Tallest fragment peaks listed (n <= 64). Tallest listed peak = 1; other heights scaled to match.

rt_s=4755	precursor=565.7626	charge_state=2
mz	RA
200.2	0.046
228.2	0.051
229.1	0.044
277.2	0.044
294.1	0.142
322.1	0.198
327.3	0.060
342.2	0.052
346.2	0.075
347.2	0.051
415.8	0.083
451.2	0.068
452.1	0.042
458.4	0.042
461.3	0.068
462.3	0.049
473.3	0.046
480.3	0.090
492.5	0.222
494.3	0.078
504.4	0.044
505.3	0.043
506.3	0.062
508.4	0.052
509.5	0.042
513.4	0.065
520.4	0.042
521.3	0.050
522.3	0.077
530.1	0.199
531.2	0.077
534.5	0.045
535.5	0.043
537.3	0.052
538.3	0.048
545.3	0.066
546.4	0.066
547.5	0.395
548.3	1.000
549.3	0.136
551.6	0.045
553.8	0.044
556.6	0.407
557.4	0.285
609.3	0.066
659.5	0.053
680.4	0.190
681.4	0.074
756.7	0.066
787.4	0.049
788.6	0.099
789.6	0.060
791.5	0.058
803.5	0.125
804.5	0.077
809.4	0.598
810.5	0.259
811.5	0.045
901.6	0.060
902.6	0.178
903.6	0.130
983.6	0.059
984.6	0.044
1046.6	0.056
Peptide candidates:
1) FC[Propionamide]EAEFSVK - fairly high, 90%
Mods: propionamide on C2; Elemental formula: C51H75N11O16S; Matched intensity: 35%; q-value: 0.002; From protein: Extracellular matrix protein 1 (ECM1, Q16610); Organism: Homo sapiens; Order not shown by the fragments: F6-K9
Ions assigned: y4+ = 480.3, y5+ = 609.3, y6+ = 680.4, y7+ = 809.4, y8+ = 983.6, y8++ = 492.5, b2+ = 322.1, b3+ = 451.2, b4+ = 522.3, y2-H2O+ = 228.2, a2+ = 294.1, a4+ = 494.3, precursor-H2O++ = 556.6, y6+ isotope = 681.4, y7+ isotope = 810.5

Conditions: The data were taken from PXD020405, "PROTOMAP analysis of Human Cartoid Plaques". This sample is of Homo sapiens origin. The sample: material: carotid atherosclerotic plaque tissue; clinical group: carotid atherosclerosis; method: SDS-PAGE in-gel tryptic digest, label-free LC-MS/MS; fraction: gel band 6. Digestion protease: trypsin. Ion dissociation was performed by CID. MS2 resolution: low (0.5 m/z tolerance).